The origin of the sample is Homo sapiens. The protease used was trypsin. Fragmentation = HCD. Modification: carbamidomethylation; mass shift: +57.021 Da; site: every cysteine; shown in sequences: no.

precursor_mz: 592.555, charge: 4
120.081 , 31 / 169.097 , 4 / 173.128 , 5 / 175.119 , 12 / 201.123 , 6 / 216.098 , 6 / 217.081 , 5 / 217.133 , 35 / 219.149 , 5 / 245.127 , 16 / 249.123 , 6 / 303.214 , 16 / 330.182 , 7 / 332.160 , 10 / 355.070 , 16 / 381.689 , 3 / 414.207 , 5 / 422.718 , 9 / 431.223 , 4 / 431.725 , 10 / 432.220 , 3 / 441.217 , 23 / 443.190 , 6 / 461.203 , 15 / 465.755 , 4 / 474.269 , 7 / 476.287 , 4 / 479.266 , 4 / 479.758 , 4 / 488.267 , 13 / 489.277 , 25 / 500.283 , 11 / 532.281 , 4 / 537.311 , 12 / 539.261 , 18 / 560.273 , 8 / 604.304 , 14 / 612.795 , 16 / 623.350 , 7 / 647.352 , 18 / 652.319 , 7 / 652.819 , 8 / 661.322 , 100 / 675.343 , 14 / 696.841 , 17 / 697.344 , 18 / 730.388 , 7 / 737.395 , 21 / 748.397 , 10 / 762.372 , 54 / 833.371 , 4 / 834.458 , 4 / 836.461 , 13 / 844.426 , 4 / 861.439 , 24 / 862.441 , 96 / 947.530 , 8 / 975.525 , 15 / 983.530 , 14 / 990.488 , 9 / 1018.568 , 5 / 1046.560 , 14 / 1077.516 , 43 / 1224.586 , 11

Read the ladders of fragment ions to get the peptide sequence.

The precursor, m/z 592.555 with charge state 4+, has neutral mass 2366.191 Da.

y fragments, read from the C-terminus, starting with one water and one proton (19.018):
y1 175.119: +156.101 = R
y2 303.214: +128.095 = K
y? 489.277: +186.063 = a gap consistent with W, or A + D, or E + G
y? 604.304: +115.027 = D
y? 675.343: +71.039 = A
y? 762.372: +87.029 = S
y? 861.439: +99.067 = V
y? 990.488: +129.049 = E
y? 1077.516: +87.028 = S
y? 1224.586: +147.070 = F
Between the last y ion and the whole peptide (MH+): 1142.61 = a gap (residues unknown)

In the b series, reading runs from the N-terminus and begins at a proton (1.007):
b? 500.283: +499.276 = a gap (residues unknown)
b? 647.352: +147.069 = F
b? 748.397: +101.045 = T
b? 862.441: +114.044 = N
b? 975.525: +113.084 = L/I
b? 1046.560: +71.035 = A

From b 1046.560, y 1224.586 and the neutral mass: 97.06 = P

The steps fix (499.276 Da)FTNLAPFSEVSAD(186.063 Da)KR, where a mass stands for residues that they leave open. Each L may be isoleucine.

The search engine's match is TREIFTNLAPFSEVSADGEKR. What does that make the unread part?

- TREI: calculated 499.275, observed 499.276
- GE: calculated 186.064, observed 186.063
Whole peptide: calculated 2366.187 Da, measured 2366.191.

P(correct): 99%
Explained peaks: 175.12: y1, 303.21: y2, 489.28: y4, 604.30: y5, 675.34: y6, 762.37: y7, 381.69: y7++, 861.44: y8, 431.22: y8++, 990.49: y9, 1077.52: y10, 539.26: y10++, 1224.59: y11, 612.80: y11++, 661.32: y12++, 441.22: y12+++, 696.84: y13++, 500.28: b4, 647.35: b5, 748.40: b6, 862.44: b7, 431.73: b7++, 975.53: b8, 488.27: b8++, 1046.56: b9, 652.32: y12-H2O++, 730.39: b6-H2O, 844.43: b7-H2O, 422.72: b7-H2O++, 479.27: b8-H2O++, 947.53: a8, 1018.57: a9, 169.10: internal AP, 216.10: internal TN, 217.08: internal SE, 217.13: internal PF-CO, 245.13: internal PF, 249.12: internal FT, 332.16: internal PFS, 461.20: internal PFSE, 560.27: internal PFSEV, 120.08: immonium F, 652.82: y12-H2O++ 13C, 697.34: y13++ 13C